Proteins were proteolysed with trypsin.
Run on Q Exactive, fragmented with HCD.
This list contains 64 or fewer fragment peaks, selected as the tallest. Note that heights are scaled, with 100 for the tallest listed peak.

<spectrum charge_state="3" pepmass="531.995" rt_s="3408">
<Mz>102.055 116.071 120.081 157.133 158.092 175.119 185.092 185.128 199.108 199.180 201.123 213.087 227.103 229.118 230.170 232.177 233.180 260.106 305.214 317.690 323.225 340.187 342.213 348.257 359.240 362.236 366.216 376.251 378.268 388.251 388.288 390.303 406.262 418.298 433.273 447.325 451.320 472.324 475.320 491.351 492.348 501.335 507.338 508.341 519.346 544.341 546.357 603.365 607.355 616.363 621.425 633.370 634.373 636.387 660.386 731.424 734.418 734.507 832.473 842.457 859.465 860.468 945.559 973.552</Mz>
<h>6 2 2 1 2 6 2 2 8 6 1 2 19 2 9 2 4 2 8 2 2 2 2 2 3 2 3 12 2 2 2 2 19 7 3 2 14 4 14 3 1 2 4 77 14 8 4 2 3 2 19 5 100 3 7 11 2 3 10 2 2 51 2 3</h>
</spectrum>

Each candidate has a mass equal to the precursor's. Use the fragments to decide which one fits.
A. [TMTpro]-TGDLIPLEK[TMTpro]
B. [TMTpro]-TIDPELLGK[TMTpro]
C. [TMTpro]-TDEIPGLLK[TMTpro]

Choice B ([TMTpro]-TIDPELLGK[TMTpro]). Matched fragment ions of the b and y series: 2 for A, 10 for B and 4 for C.

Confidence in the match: almost certain, 99%
Ion assignments: 634.373: b3 | 508.341: y2 | 860.468: b5 | 621.425: y3 | 406.262: b1 | 227.103: int PE | 519.346: b2 | 451.320: y1 | 731.424: b4 | 832.473: a5 | 199.108: int PE-28 | 305.214: whole tag | 102.055: Imm-E | 491.351: a2 | 973.552: b6 | 734.507: y4 | 616.363: b3-18 | 340.187: int PEL | 229.118: int ID | 501.335: b2-18 | 842.457: b5-18 | 378.268: a1 | 945.559: a6 | 213.087: int DP | 185.092: int DP-28 | 201.123: int ID-28